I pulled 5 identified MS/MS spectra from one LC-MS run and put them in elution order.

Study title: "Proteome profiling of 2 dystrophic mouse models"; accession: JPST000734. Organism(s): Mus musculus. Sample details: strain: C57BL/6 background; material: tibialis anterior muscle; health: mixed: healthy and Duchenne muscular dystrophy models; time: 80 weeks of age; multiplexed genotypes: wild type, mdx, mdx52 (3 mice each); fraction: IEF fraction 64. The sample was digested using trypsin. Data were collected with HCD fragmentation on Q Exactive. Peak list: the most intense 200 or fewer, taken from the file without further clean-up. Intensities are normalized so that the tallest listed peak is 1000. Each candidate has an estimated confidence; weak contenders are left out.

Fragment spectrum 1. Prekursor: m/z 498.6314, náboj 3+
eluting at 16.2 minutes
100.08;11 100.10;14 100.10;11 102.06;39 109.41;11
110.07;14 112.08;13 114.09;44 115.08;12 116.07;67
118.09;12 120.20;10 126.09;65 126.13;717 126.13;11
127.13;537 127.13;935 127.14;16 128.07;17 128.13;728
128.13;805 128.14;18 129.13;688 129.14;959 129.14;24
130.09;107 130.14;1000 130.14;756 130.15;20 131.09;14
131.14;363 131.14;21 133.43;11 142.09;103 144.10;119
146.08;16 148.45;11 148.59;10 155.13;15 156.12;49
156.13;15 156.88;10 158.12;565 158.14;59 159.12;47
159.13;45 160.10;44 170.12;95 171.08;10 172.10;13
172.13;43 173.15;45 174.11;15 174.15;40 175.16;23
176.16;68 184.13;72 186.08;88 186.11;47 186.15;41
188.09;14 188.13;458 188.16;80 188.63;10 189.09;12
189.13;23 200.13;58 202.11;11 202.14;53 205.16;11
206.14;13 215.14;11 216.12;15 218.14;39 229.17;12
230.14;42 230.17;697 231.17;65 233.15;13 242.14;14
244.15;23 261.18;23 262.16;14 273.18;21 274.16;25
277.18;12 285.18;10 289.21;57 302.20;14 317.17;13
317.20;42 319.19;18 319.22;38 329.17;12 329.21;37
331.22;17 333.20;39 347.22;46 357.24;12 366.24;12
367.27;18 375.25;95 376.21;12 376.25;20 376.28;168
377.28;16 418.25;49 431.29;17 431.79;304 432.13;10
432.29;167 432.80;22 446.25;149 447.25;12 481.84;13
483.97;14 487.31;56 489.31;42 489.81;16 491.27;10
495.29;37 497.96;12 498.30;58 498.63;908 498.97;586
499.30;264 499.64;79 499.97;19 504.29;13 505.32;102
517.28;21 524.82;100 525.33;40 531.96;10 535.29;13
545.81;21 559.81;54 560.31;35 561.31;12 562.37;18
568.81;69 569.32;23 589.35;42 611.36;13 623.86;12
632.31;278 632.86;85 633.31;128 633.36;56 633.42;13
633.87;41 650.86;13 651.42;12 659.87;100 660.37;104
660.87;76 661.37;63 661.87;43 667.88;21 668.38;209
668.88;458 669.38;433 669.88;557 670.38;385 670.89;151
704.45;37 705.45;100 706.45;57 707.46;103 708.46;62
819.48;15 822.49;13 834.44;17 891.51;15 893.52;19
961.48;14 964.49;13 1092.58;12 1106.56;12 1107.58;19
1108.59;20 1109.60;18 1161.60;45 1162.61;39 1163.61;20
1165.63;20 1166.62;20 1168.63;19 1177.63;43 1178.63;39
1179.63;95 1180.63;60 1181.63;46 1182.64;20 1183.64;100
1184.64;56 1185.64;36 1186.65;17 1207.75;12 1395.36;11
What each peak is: 376.28 y(1) +K[TMT6plex], 505.32 y(2) +E, 431.79 y(3)^2 +K[TMT6plex], 489.31 y(4)^2 +D, 524.82 y(5)^2 +A, 589.35 y(6)^2 +E, 317.20 b(1) +[TMT6plex]-S, 446.25 b(2) +E, 517.28 b(3) +A, 632.31 b(4) +D, 495.29 b(5)^2 +K[TMT6plex], 559.81 b(6)^2 +E, 487.31 y(2)-H2O, 244.15 y(2)-H2O^2, 289.21 a(1), 418.25 a(2), 498.63 precursor^3, 102.06 immonium E, 230.17 tag ion, 126.13 reporter ion, 126.13 reporter ion, 127.13 reporter ion, 127.13 reporter ion, 127.14 reporter ion, 128.13 reporter ion, 128.13 reporter ion, 128.14 reporter ion, 129.13 reporter ion, 129.14 reporter ion, 129.14 reporter ion, 130.14 reporter ion, 130.14 reporter ion, 130.15 reporter ion, 131.14 reporter ion, 131.14 reporter ion, 231.17 tag ion iso1, 377.28 y(1) iso1, 432.29 y(3)^2 iso1, 432.80 y(3)^2 iso2, 447.25 b(2) iso1, 489.81 y(4)^2 iso1, 498.97 precursor^3 iso1, 499.30 precursor^3 iso2, 499.64 precursor^3 iso3, 525.33 y(5)^2 iso1, 560.31 b(6)^2 iso1, 633.31 b(4) iso1
Assignment: [TMT6plex]-SEADK[TMT6plex]EK[TMT6plex] - 99%
Modified residues: a TMT 6/10/11-plex tag on the N-terminus, a TMT 6/10/11-plex tag on K5 and a TMT 6/10/11-plex tag on K7
Mass error: +1.2 ppm
Intensity explained: 61%

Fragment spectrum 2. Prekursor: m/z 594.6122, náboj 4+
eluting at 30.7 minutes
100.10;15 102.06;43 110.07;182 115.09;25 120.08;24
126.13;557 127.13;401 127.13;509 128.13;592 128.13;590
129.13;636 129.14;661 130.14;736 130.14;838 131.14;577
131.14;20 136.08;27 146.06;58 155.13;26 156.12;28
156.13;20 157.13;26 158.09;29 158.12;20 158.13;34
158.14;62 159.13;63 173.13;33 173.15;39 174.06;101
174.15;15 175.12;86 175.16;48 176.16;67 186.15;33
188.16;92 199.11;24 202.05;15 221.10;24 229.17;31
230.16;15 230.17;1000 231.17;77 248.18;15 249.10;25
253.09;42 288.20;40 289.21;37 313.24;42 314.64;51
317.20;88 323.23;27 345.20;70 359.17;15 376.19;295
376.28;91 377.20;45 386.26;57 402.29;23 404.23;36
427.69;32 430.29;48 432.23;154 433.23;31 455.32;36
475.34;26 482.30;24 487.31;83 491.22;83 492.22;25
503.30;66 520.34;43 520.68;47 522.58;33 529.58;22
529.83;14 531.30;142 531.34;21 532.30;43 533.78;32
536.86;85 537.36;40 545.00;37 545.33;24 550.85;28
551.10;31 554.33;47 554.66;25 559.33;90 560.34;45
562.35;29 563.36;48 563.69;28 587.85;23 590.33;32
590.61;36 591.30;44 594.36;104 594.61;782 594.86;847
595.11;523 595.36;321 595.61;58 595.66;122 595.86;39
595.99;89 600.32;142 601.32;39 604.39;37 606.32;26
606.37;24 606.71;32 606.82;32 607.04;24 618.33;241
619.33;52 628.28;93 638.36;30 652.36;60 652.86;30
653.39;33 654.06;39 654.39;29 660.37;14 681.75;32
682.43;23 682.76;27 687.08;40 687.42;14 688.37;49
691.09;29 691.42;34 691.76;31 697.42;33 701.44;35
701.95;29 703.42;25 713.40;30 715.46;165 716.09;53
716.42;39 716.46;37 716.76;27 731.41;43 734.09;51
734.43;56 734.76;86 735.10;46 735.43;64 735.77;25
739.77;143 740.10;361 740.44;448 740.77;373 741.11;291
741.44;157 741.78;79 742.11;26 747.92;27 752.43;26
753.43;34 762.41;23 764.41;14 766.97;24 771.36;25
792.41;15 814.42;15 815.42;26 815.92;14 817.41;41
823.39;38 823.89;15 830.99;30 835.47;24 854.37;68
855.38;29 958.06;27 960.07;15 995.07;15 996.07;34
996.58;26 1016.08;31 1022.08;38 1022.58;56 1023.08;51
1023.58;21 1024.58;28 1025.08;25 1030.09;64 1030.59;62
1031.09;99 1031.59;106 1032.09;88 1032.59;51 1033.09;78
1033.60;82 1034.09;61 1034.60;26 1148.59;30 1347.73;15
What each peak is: 715.46 y(4), 536.86 y(5)^2 +K[TMT6plex], 520.34 y(7)^3 +K[TMT6plex]E, 563.36 y(8)^3 +E, 606.37 y(9)^3 +E, 687.08 y(11)^3 +IE, 317.20 b(1) +[TMT6plex]-S, 430.29 b(2) +I, 559.33 b(3) +E, 688.37 b(4) +E, 587.85 b(6)^2 +EK[TMT6plex], 652.36 b(7)^2 +E, 830.99 b(8)^2 +K[TMT6plex], 554.33 b(8)^3, 402.29 a(2), 531.34 a(3), 594.61 precursor^4, 102.06 immonium E, 230.17 tag ion, 126.13 reporter ion, 127.13 reporter ion, 127.13 reporter ion, 128.13 reporter ion, 128.13 reporter ion, 129.13 reporter ion, 129.14 reporter ion, 130.14 reporter ion, 130.14 reporter ion, 131.14 reporter ion, 131.14 reporter ion, 231.17 tag ion iso1, 520.68 y(7)^3 iso1, 537.36 y(5)^2 iso1, 554.66 b(8)^3 iso1, 560.34 b(3) iso1, 563.69 y(8)^3 iso1, 594.86 precursor^4 iso1, 595.11 precursor^4 iso2, 595.36 precursor^4 iso3, 606.71 y(9)^3 iso1, 607.04 y(9)^3 iso2, 652.86 b(7)^2 iso1, 687.42 y(11)^3 iso1, 716.46 y(4) iso1
Assignment: [TMT6plex]-SIEEEK[TMT6plex]EK[TMT6plex]PK[TMT6plex]LE - 90%
Modified residues: a TMT 6/10/11-plex tag on the N-terminus, a TMT 6/10/11-plex tag on K6, a TMT 6/10/11-plex tag on K8 and a TMT 6/10/11-plex tag on K10
Mass error: +2.8 ppm
Intensity explained: 55%

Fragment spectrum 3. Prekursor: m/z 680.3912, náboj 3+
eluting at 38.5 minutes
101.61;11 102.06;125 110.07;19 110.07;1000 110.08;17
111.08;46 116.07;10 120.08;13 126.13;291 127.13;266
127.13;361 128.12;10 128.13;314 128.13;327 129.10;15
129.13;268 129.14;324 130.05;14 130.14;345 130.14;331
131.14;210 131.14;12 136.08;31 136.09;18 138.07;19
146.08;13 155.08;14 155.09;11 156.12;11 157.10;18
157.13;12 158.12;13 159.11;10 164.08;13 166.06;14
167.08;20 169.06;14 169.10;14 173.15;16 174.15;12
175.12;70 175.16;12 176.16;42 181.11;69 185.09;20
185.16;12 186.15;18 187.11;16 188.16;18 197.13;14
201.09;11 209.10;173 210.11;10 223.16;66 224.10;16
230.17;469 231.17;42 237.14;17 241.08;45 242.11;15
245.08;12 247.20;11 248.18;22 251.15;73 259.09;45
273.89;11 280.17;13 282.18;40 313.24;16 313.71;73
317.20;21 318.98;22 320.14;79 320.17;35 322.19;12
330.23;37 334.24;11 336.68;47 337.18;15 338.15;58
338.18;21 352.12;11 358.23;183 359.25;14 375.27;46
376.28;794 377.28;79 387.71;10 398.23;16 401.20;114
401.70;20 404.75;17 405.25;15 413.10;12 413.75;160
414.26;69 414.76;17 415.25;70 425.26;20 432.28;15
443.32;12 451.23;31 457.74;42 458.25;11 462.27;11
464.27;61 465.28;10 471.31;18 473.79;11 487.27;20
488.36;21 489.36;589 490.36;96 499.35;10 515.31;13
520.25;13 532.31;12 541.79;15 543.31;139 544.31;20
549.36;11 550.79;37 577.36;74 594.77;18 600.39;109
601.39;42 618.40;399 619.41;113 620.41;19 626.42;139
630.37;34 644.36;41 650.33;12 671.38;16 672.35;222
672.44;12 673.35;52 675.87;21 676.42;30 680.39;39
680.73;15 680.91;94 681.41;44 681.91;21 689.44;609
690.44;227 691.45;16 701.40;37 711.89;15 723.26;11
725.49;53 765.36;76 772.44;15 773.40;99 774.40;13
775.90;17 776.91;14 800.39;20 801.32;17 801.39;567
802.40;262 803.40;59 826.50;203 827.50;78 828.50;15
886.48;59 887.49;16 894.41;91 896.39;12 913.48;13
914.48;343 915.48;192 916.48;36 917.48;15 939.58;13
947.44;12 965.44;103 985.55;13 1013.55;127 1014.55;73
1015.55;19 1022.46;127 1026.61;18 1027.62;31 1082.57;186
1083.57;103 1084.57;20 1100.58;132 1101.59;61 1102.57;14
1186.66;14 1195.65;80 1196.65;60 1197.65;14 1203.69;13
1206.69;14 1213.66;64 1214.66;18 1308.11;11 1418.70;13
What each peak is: 376.28 y(1) +K[TMT6plex], 489.36 y(2) +I, 618.40 y(3) +E, 689.44 y(4) +A, 826.50 y(5) +H, 413.75 y(5)^2, 939.58 y(6) +L, 1026.61 y(7) +S, 358.23 b(1) +[TMT6plex]-Q, 415.25 b(2) +G, 543.31 b(3) +Q, 672.35 b(4) +E, 801.39 b(5) +E, 914.48 b(6) +I, 1013.55 b(7) +V, 1100.58 b(8) +S, 1213.66 b(9) +L, 675.87 b(10)^2 +H, 775.90 b(12)^2 +AE, 359.25 y(1)-NH3, 600.39 y(3)-H2O, 404.75 y(5)-H2O^2, 398.23 b(2)-NH3, 1082.57 b(8)-H2O, 1195.65 b(9)-H2O, 330.23 a(1), 515.31 a(3), 644.36 a(4), 773.40 a(5), 886.48 a(6), 985.55 a(7), 680.39 precursor^3, 159.11 internal VS-CO, 169.10 internal VS-H2O, 181.11 internal HA-CO, 187.11 internal VS, 201.09 internal AE, 209.10 internal HA, 223.16 internal LH-CO, 241.08 internal EE-H2O, 251.15 internal LH, 259.09 internal EE, 320.14 internal HAE-H2O, 320.17 internal SLH-H2O, 322.19 internal LHA, 338.15 internal HAE, 338.18 internal SLH, 451.23 internal LHAE, 102.06 immonium E, 110.07 immonium H, 230.17 tag ion, 126.13 reporter ion, 127.13 reporter ion, 127.13 reporter ion, 128.12 reporter ion, 128.13 reporter ion, 128.13 reporter ion, 129.13 reporter ion, 129.14 reporter ion, 130.14 reporter ion, 130.14 reporter ion, 131.14 reporter ion, 131.14 reporter ion, 111.08 immonium H iso1, 210.11 internal HA iso1, 231.17 tag ion iso1, 377.28 y(1) iso1, 405.25 y(5)-H2O^2 iso1, 414.26 y(5)^2 iso1, 414.76 y(5)^2 iso2, 490.36 y(2) iso1, 544.31 b(3) iso1, 601.39 y(3)-H2O iso1, 619.41 y(3) iso1, 620.41 y(3) iso2, 673.35 b(4) iso1, 680.73 precursor^3 iso1, 690.44 y(4) iso1, 691.45 y(4) iso2, 774.40 a(5) iso1, 802.40 b(5) iso1, 803.40 b(5) iso2, 827.50 y(5) iso1, 828.50 y(5) iso2, 887.49 a(6) iso1, 915.48 b(6) iso1, 916.48 b(6) iso2, 917.48 b(6) iso3, 1014.55 b(7) iso1, 1015.55 b(7) iso2, 1083.57 b(8)-H2O iso1, 1084.57 b(8)-H2O iso2, 1101.59 b(8) iso1, 1196.65 b(9)-H2O iso1, 1197.65 b(9)-H2O iso2, 1214.66 b(9) iso1
Assignment: [TMT6plex]-QGQEEIVSLHAEIK[TMT6plex] - 99%
Modified residues: a TMT 6/10/11-plex tag on the N-terminus and a TMT 6/10/11-plex tag on K14
Mass error: +2.6 ppm
Intensity explained: 83%

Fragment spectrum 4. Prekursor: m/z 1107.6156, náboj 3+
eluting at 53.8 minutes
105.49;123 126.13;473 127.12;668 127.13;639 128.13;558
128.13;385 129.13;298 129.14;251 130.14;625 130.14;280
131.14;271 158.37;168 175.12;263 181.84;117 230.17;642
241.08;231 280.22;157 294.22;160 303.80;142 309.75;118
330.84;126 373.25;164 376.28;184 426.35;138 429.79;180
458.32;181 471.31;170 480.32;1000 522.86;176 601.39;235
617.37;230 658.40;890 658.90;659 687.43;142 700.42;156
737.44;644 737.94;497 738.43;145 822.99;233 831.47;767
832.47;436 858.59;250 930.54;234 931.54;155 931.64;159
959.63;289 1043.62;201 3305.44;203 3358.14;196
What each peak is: 175.12 y(1) +R, 831.47 y(8), 930.54 y(9) +V, 1043.62 y(10) +L, 294.22 b(1)^2 +[TMT6plex]-K[TMT6plex], 373.25 b(3)^2 +GT, 858.59 b(4) +I, 429.79 b(4)^2, 959.63 b(5) +T, 480.32 b(5)^2, 658.40 b(8)^2 +IQD, 737.44 b(10)^2 +TG, 471.31 b(5)-H2O^2, 700.42 b(9)-NH3^2, 931.64 a(5), 230.17 tag ion, 126.13 reporter ion, 127.12 reporter ion, 127.13 reporter ion, 128.13 reporter ion, 128.13 reporter ion, 129.13 reporter ion, 129.14 reporter ion, 130.14 reporter ion, 130.14 reporter ion, 131.14 reporter ion, 658.90 b(8)^2 iso1, 737.94 b(10)^2 iso1, 832.47 y(8) iso1, 931.54 y(9) iso1
Assignment: [TMT6plex]-K[TMT6plex]GTITIQDTGIGM[Oxidation]TQEELVSNLGTIAR - 90%
Modified residues: a TMT 6/10/11-plex tag on the N-terminus, a TMT 6/10/11-plex tag on K1 and oxidation on M13
Mass error: +5.6 ppm
Intensity explained: 79%

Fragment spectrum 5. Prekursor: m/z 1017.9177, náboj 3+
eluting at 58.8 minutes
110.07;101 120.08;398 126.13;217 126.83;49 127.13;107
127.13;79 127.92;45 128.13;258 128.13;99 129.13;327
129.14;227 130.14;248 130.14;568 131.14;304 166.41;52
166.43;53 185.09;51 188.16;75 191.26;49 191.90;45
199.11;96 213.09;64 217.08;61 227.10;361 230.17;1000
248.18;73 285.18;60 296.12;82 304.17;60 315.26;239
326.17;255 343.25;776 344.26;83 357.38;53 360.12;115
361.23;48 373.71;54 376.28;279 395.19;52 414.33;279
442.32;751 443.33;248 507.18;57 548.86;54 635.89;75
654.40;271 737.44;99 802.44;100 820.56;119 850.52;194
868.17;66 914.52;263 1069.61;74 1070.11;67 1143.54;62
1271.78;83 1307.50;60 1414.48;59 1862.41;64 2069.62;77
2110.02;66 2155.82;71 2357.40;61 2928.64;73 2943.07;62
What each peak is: 376.28 y(1) +K[TMT6plex], 820.56 y(3) +SK[TMT6plex], 548.86 y(5)^2 +YL, 635.89 y(7)^2 +SS, 1069.61 y(15)^2, 343.25 b(1) +[TMT6plex]-L, 442.32 b(2) +V, 654.40 b(4) +PD, 914.52 b(6) +M[Oxidation]I, 737.44 b(5)-CH4SO, 850.52 b(6)-CH4SO, 315.26 a(1), 414.33 a(2), 185.09 internal PD-CO, 199.11 internal PE-CO, 213.09 internal PD, 217.08 internal SE, 227.10 internal PE, 326.17 internal PEV, 360.12 internal PDM[Oxidation], 230.17 tag ion, 126.13 reporter ion, 127.13 reporter ion, 127.13 reporter ion, 128.13 reporter ion, 128.13 reporter ion, 129.13 reporter ion, 129.14 reporter ion, 130.14 reporter ion, 130.14 reporter ion, 131.14 reporter ion, 344.26 b(1) iso1, 443.33 b(2) iso1
Assignment: [TMT6plex]-LVPDM[Oxidation]IPEVVSEQVSSYLSK[TMT6plex]K[TMT6plex] - 90%
Modified residues: a TMT 6/10/11-plex tag on the N-terminus, oxidation on M5, a TMT 6/10/11-plex tag on K20 and a TMT 6/10/11-plex tag on K21
Mass error: +4.3 ppm
Intensity explained: 78%